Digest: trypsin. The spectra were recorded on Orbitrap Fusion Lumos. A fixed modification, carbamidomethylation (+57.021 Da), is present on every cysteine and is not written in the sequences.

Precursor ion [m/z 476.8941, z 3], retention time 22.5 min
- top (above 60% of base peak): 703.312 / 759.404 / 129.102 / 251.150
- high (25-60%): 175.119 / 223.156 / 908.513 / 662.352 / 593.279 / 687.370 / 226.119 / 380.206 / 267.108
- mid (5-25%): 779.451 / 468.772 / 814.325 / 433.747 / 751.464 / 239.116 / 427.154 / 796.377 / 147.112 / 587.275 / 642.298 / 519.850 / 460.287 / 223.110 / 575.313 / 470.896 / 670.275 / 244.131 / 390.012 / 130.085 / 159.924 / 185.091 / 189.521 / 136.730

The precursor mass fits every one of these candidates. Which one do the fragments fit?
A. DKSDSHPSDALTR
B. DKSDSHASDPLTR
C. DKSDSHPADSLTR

Answer: A, DKSDSHPSDALTR. Matched ions (b and y): 9 for A, 6 for B and 7 for C.

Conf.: almost certain
Ions assigned: y(7) at 759.40, y(1) at 175.12, y(6) at 662.35, y(11)^2 at 593.28, b(2)-H2O at 226.12, y(7)^2 at 380.21, int. SDSH at 427.15, y(4) at 460.29, y(5) at 575.31, p-H2O^3 at 470.90, b(6) at 670.28, b(2) at 244.13